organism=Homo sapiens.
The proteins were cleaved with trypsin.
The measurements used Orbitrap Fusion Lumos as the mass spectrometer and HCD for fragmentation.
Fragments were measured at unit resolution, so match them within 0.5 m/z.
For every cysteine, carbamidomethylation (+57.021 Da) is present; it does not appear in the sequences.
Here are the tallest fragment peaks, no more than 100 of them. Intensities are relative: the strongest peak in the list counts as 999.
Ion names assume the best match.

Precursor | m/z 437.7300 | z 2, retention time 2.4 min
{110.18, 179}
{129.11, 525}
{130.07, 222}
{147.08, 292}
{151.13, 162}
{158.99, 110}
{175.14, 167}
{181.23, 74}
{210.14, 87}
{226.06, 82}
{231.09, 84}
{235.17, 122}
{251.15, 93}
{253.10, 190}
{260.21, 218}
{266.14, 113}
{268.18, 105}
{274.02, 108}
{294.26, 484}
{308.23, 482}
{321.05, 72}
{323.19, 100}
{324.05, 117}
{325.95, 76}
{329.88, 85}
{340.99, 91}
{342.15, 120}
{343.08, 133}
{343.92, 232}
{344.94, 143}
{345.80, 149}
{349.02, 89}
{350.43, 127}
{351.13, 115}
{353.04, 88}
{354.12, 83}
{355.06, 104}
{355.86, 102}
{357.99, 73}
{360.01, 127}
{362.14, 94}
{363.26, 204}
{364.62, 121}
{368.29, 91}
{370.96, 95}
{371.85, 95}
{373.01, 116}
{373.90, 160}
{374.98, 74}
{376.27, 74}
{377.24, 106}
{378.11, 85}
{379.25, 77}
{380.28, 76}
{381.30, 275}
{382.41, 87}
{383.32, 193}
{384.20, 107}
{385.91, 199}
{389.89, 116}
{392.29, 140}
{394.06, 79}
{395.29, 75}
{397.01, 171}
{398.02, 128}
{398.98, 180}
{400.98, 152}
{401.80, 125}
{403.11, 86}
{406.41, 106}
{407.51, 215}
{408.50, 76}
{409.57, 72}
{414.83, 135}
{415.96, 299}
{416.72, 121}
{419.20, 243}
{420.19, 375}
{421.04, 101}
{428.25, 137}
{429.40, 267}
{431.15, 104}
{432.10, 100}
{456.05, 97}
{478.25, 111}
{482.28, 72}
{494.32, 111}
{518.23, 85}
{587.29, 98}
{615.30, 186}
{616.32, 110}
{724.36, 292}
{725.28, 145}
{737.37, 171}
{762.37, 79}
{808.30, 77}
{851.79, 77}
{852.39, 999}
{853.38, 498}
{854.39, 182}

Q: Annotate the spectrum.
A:
129.11  y1-H2O+
147.08  y1+
235.17  b2-H2O+
253.10  b2+
260.21  y2+
308.23  b5++
381.30  b3+
382.41  b3+ iso1
478.25  b4+
494.32  y4+
615.30  b5+
737.37  y6+

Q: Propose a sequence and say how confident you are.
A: HDQPHLK
Confidence in the match: 0.98